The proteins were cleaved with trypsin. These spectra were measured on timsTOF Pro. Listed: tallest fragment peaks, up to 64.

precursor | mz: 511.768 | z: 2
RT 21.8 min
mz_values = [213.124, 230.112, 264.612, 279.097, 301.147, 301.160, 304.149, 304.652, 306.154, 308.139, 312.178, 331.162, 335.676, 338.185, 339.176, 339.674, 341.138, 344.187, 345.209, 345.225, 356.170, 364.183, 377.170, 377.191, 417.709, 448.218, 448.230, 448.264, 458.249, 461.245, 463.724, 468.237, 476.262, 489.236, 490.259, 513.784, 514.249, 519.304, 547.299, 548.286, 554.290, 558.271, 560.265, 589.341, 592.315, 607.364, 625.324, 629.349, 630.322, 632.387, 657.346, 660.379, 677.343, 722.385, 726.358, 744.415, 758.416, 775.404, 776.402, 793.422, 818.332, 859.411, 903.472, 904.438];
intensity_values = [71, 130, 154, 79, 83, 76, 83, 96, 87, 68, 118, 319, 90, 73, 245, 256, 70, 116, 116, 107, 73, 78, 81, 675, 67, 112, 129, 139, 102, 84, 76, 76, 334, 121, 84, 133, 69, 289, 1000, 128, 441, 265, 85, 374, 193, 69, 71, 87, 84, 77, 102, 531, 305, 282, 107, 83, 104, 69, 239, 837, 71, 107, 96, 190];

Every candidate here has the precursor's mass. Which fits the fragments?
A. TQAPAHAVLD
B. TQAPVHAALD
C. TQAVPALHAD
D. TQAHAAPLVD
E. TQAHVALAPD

A

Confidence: very strong, 99%
What each peak is: b2 = 230.11, b3 = 301.15, int(PAH) = 306.15, b7^2 = 339.18, int(APAH) = 377.19, y9^2 = 461.25, int(PAHAV) = 476.26, y5 = 554.29, int(PAHAVL) = 589.34, y6 = 625.32, b7 = 677.34, y7 = 722.39, y8-18 = 775.40, b8 = 776.40, y8 = 793.42, y9-18 = 903.47, y9-17 = 904.44